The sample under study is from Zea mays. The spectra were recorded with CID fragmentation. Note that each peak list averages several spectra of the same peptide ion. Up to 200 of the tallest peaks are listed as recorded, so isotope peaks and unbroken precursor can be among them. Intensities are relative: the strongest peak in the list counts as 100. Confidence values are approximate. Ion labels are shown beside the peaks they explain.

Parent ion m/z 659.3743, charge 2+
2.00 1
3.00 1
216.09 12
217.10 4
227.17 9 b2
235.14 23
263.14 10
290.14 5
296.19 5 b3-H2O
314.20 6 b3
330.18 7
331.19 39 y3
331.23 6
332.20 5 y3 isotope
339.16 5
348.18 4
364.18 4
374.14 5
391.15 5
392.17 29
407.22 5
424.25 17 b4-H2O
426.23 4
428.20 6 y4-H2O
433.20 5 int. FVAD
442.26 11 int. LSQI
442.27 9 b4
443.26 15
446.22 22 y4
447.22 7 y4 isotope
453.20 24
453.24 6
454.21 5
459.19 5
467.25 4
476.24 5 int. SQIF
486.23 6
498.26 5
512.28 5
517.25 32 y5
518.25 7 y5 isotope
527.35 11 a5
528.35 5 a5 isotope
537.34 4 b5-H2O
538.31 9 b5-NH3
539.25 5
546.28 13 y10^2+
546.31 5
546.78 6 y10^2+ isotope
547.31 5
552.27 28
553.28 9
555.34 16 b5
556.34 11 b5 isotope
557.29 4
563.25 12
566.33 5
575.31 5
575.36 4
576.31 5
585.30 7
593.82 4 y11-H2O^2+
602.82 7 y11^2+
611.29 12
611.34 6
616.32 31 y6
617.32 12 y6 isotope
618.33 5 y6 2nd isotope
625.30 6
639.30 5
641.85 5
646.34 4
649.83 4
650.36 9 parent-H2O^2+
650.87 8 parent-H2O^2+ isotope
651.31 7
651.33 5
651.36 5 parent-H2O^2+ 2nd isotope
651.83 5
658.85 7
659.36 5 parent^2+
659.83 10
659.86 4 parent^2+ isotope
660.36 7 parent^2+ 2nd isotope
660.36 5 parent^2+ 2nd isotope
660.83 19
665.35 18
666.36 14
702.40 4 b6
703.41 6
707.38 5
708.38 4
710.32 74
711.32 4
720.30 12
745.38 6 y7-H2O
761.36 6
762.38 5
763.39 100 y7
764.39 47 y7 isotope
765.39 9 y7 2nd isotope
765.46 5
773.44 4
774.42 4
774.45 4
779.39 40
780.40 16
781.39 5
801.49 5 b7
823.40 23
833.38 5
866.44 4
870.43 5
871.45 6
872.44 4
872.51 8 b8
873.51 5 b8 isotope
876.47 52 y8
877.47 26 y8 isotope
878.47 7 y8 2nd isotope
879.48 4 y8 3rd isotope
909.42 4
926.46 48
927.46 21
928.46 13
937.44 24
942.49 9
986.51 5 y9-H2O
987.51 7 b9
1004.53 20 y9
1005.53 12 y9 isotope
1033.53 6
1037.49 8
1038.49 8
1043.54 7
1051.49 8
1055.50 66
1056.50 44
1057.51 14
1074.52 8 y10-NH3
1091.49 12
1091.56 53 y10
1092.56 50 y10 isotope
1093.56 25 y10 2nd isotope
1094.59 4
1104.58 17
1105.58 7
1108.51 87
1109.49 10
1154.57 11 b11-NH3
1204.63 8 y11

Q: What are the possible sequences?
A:
- LLSQIFVADPSK (0.99)

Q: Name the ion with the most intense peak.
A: At m/z 763.39: y7, corresponding to the last 7 residues (FVADPSK), charge 1+.